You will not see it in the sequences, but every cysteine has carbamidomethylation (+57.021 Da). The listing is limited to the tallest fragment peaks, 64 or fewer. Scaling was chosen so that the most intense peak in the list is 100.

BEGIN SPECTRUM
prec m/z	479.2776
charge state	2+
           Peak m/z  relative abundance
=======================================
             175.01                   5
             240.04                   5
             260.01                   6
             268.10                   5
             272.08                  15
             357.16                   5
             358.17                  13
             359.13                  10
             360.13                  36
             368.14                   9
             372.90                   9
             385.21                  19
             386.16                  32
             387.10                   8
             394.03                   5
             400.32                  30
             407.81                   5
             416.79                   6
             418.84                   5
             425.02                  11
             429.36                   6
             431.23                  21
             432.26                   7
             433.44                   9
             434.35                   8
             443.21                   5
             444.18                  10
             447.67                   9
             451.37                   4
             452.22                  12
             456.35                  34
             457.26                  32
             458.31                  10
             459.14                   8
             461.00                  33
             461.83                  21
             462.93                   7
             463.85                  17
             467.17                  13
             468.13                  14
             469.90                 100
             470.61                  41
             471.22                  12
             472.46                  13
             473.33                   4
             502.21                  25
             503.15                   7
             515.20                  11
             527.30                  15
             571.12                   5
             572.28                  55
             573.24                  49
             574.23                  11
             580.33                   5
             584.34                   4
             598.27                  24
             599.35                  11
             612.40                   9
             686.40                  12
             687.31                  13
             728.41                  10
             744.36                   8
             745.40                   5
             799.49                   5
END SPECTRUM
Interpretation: SALLAAAGQR [0.99]
Molecular formula: C40H72N14O13; Calculated mass: 956.5403 Da; Bonds covered: 7 of 9; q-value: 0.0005; Protein: GB1/RHD3-type G domain-containing protein (CHLRE_08g384200v5, A0A2K3DIA5); Residues: 416-425; Species: Chlamydomonas reinhardtii
Labelled peaks: y1 (175.01), y3 (360.13), y4 (431.23), y5 (502.21), y6 (573.24), y7 (686.40), y8 (799.49), y8++ (400.32), b3 (272.08), b4 (385.21), b5 (456.35), b6 (527.30), b7 (598.27), b7-H2O (580.33), a4 (357.16), p-H2O++ (469.90), y4 iso1 (432.26), y5 iso1 (503.15), y6 iso1 (574.23), b7 iso1 (599.35)

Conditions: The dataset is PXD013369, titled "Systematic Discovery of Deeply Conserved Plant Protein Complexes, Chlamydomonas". The sample was taken from Chlamydomonas reinhardtii. Experimental condition: run type: fraction series; strain: UTEX 2337 (cell wall-less); material: whole cells; extract: nuclear extract (CelLytic PN kit); method: size exclusion fractionation (BioSep-SEC-s4000), Orbitrap Fusion; fraction: 14. The enzyme used for digestion was trypsin. Fragment masses are of low resolution, good to about 0.5 m/z.